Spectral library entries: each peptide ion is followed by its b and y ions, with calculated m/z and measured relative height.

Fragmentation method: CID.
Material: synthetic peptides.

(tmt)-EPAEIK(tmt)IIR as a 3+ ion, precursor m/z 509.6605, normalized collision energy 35
1168.761(10) = y8
769.429(20) = b5
758.545(10) = y4
676.931(1000) = b8²⁺
656.345(360) = b4
620.389(820) = b7²⁺
584.884(810) = y8²⁺
563.847(670) = b6²⁺
536.358(20) = y7²⁺
527.303(70) = b3
456.266(20) = b2
436.318(800) = y5²⁺
401.287(30) = y3
379.776(10) = y4²⁺
359.213(340) = b1
288.203(20) = y2
175.119(190) = y1

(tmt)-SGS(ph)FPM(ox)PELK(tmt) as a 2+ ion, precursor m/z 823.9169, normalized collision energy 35
1330.632(40) = y9
1273.610(40) = y8
1271.558(150) = b9
1158.474(170) = b8
1106.612(1000) = y7
1029.431(10) = b7
959.543(1000) = y6
932.379(310) = b6
862.491(50) = y5
785.343(140) = b5
715.455(690) = y4
688.290(80) = b4
665.819(30) = y9²⁺
637.309(50) = y8²⁺
618.402(60) = y3
553.810(10) = y7²⁺
541.222(90) = b3
489.360(440) = y2
480.275(30) = y6²⁺
376.276(430) = y1
374.224(100) = b2
317.202(100) = b1

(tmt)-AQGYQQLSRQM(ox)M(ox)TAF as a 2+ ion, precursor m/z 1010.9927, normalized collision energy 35
928.453(1000) = b14²⁺
905.468(333) = b6
892.935(333) = b13²⁺
860.893(167) = y14²⁺

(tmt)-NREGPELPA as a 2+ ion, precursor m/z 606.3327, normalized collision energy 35
1025.558(250) = b7
912.474(140) = b6
868.452(20) = y8
686.378(30) = b4
629.357(50) = b3
583.309(20) = y6
561.809(270) = b8²⁺
526.287(30) = y5
513.282(550) = b7²⁺
500.314(40) = b2
456.740(1000) = b6²⁺
392.219(60) = b5²⁺
344.213(10) = b1
300.192(20) = y3
187.108(100) = y2

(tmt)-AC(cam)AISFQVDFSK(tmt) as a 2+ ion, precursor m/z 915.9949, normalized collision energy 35
1530.782(130) = y11
1455.714(140) = b11
1370.752(120) = y10
1368.682(140) = b10
1299.715(210) = y9
1221.614(900) = b9
1186.631(620) = y8
1106.587(170) = b8
1099.599(180) = y7
1007.518(230) = b7
952.530(160) = y6
879.460(210) = b6
824.472(200) = y5
765.895(10) = y11²⁺
732.391(220) = b5
725.403(290) = y4
685.880(80) = y10²⁺
645.359(430) = b4
610.376(1000) = y3
550.303(10) = y7²⁺
532.275(350) = b3
463.308(130) = y2
461.238(210) = b2
376.276(400) = y1
301.207(70) = b1

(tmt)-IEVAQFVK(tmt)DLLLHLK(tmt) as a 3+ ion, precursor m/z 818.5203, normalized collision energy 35
1828.135(33) = b12
1715.051(33) = b11
1601.967(11) = b10
1537.024(11) = y9
1488.883(56) = b9
1373.856(33) = b8
1080.698(111) = y7
1056.153(422) = y14²⁺
1039.643(378) = b14²⁺
1016.598(89) = b7
991.632(289) = y13²⁺
983.101(289) = b13²⁺
965.671(400) = y6
942.098(311) = y12²⁺
917.529(111) = b6
914.571(1000) = b12²⁺
906.579(100) = y11²⁺
858.029(755) = b11²⁺
852.587(178) = y5
842.550(122) = y10²⁺
801.487(622) = b10²⁺
770.461(256) = b5
769.016(167) = y9²⁺
744.945(911) = b9²⁺
739.503(500) = y4
719.482(189) = y8²⁺
687.431(367) = b8²⁺
642.402(89) = b4
626.419(645) = y3
571.365(156) = b3
540.853(56) = y7²⁺
489.360(422) = y2
483.339(56) = y6²⁺
472.297(222) = b2
426.797(22) = y5²⁺
376.276(533) = y1
370.255(22) = y4²⁺
343.254(144) = b1
313.713(56) = y3²⁺

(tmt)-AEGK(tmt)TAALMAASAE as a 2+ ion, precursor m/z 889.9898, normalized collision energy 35
1349.730(60) = y12
1331.776(20) = b9
1200.735(40) = b8
1087.651(30) = b7
1016.614(30) = b6
945.577(10) = b5
844.529(30) = b4
834.403(20) = y9
816.463(60) = b13²⁺
780.945(340) = b12²⁺
763.365(20) = y8
737.429(560) = b11²⁺
701.910(700) = b10²⁺
675.368(1000) = y12²⁺
666.391(400) = b9²⁺
646.858(20) = y11²⁺
600.871(180) = b8²⁺
579.244(10) = y6
544.329(170) = b7²⁺
487.271(20) = b3
430.250(30) = b2
301.207(30) = b1

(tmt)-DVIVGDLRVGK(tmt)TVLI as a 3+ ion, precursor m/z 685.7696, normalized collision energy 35
958.650(20) = y7
941.551(10) = b7
859.581(10) = y6
856.056(50) = y14²⁺
828.466(560) = b6
806.522(30) = y13²⁺
749.980(20) = y12²⁺
713.440(10) = b5
671.935(10) = y10²⁺
656.418(50) = b4
614.421(1000) = y9²⁺
557.350(90) = b3
549.329(60) = b8²⁺
444.266(30) = b2
345.197(30) = b1

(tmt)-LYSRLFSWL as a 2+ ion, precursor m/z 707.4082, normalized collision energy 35
1282.715(30) = b8
1096.635(200) = b7
1071.562(750) = y8
1009.603(130) = b6
908.499(220) = y7
862.535(60) = b5
821.467(50) = y6
749.451(70) = b4
641.861(1000) = b8²⁺
593.350(100) = b3
552.282(20) = y4
548.821(390) = b7²⁺
536.285(10) = y8²⁺
506.318(190) = b2
505.305(200) = b6²⁺
431.771(80) = b5²⁺
405.213(20) = y3
375.229(170) = b4²⁺
343.254(300) = b1
318.181(80) = y2

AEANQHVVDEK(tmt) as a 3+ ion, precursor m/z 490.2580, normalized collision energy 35
849.421(10) = b8
750.353(20) = b7
719.414(30) = y4
699.365(40) = y10²⁺
651.284(10) = b6
634.843(1000) = y9²⁺
620.345(150) = y3
599.325(170) = y8²⁺
547.249(50) = b10²⁺
542.303(30) = y7²⁺
505.318(70) = y2
482.728(70) = b9²⁺
478.274(310) = y6²⁺
425.214(140) = b8²⁺
409.745(10) = y5²⁺
386.167(30) = b4
376.276(140) = y1
375.680(50) = b7²⁺
360.210(30) = y4²⁺
310.676(30) = y3²⁺
272.124(30) = b3
201.087(170) = b2

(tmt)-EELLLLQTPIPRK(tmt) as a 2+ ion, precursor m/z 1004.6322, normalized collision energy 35
1650.052(70) = y12
1632.989(80) = b12
1521.009(130) = y11
1476.887(10) = b11
1407.925(200) = y10
1379.835(160) = b10
1294.841(400) = y9
1181.757(520) = y8
1169.698(200) = b8
1068.673(680) = y7
940.614(1000) = y6
839.566(480) = y5
827.508(670) = b5
825.529(260) = y12²⁺
816.998(160) = b12²⁺
761.008(60) = y11²⁺
742.514(30) = y4
714.424(530) = b4
704.466(30) = y10²⁺
647.924(30) = y9²⁺
629.430(250) = y3
601.339(320) = b3
591.382(20) = y8²⁺
532.377(10) = y2
488.255(230) = b2
470.811(10) = y6²⁺
376.276(70) = y1
359.213(60) = b1

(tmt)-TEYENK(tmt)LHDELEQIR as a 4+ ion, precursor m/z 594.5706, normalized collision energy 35
1152.601(10) = y9
1044.536(10) = b13²⁺
1039.517(80) = y8
980.507(20) = b12²⁺
902.458(400) = y7
876.976(10) = y12²⁺
866.409(30) = b5
859.443(20) = b10²⁺
812.454(70) = y11²⁺
794.922(30) = b9²⁺
787.431(220) = y6
755.433(30) = y10²⁺
752.366(120) = b4
737.409(90) = b8²⁺
734.388(100) = b14³⁺
696.693(150) = b13³⁺
668.879(1000) = b7²⁺
658.388(190) = y5
654.007(140) = b12³⁺
639.341(90) = y13³⁺
623.324(80) = b3
612.337(640) = b6²⁺
610.993(140) = b11³⁺
576.804(50) = y9²⁺
573.298(190) = b10³⁺
545.304(160) = y4
541.972(140) = y11³⁺
530.284(580) = b9³⁺
520.262(130) = y8²⁺
503.958(20) = y10³⁺
491.942(180) = b8³⁺
460.260(110) = b2
416.262(80) = y3
331.218(20) = b1
288.203(10) = y2
175.119(20) = y1

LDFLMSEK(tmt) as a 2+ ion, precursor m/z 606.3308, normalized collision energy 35
983.543(40) = y6
836.386(340) = b7
723.391(990) = y4
707.343(120) = b6
620.311(290) = b5
549.789(30) = y7²⁺
505.318(450) = y2
492.275(160) = y6²⁺
489.271(290) = b4
418.741(20) = y5²⁺
376.276(1000) = y1
362.199(20) = y4²⁺
229.118(30) = b2